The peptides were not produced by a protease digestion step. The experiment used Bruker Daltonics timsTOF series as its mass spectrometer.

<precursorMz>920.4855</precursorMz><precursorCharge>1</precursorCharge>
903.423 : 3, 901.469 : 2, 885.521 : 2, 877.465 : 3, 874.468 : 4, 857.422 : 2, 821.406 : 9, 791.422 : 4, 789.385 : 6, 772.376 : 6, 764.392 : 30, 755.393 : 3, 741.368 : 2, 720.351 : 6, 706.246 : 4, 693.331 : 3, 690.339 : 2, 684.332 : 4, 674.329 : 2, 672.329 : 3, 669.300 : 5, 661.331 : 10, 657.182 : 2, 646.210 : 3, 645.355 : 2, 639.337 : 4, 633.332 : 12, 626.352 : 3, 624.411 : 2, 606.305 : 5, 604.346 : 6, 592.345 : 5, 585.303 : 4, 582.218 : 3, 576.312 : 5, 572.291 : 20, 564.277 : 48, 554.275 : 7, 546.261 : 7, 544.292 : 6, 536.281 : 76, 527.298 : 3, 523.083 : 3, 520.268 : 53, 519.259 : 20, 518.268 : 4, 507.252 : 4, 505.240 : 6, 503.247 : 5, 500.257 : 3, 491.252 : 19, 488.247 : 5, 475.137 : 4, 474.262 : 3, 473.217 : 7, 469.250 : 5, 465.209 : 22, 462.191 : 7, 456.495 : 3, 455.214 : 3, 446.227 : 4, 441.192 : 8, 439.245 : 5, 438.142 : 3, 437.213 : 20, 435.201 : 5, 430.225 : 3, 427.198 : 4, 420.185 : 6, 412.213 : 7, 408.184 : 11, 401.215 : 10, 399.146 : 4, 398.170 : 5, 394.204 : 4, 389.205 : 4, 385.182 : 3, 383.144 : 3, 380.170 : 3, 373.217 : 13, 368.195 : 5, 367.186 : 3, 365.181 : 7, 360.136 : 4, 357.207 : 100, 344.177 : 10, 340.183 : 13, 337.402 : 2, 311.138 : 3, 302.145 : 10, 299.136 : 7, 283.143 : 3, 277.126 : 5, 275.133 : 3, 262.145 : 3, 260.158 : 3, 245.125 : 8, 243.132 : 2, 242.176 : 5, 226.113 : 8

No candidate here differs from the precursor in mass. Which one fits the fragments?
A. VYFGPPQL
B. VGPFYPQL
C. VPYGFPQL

Which one? B, VGPFYPQL.

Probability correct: 0.99
Explained peaks: 260.158 (y2) | 302.145 (int. GPF) | 357.207 (y3) | 373.217 (a4) | 401.215 (b4) | 408.184 (int. PFY) | 465.209 (int. GPFY) | 503.247 (y4-17) | 505.240 (int. PFYP) | 520.268 (y4) | 536.281 (a5) | 546.261 (b5-18) | 564.277 (b5) | 633.332 (a6) | 661.331 (b6) | 764.392 (y6) | 789.385 (b7) | 821.406 (y7)